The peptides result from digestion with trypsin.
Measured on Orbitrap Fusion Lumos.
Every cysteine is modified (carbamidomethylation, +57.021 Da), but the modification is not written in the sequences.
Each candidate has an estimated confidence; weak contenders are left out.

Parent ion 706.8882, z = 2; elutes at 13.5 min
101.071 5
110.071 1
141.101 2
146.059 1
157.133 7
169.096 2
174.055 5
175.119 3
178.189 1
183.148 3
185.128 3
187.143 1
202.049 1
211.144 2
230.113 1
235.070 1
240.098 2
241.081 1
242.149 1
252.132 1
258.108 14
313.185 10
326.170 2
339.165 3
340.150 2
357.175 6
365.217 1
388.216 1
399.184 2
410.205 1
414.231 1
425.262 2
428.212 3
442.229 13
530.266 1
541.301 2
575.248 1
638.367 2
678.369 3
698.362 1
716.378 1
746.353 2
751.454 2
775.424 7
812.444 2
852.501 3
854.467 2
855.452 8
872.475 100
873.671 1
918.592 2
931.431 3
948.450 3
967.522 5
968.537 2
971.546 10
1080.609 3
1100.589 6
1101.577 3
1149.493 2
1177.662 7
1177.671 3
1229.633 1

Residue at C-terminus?
Arginine, written R.

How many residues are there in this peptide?
A total of 12 residues.

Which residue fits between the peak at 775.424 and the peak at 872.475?
With a residue mass of 97.053, proline (P) matches the gap of 97.051.

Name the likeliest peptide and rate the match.
1) AIQEVPPGIFWR: 0.99

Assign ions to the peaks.
immonium Q: 101.071
a2+: 157.133
y1+: 175.119
b2+: 185.128
int QE-CO: 230.113
int QE-H2O: 240.098
int IQ: 242.149
int PPG: 252.132
int QE: 258.108
b3+: 313.185
int EVP: 326.170
int QEV-H2O: 339.165
int QEV: 357.175
int PPGI: 365.217
y6++: 388.216
b4+: 442.229
b5+: 541.301
y5+: 678.369
int PPGIFW: 698.362
y6+: 775.424
y7-NH3+: 855.452
y7+: 872.475
y8+: 971.546
y9+: 1100.589

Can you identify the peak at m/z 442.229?
m/z 442.229 is due to b4+, that is, the first 4 residues (AIQE), charge 1+.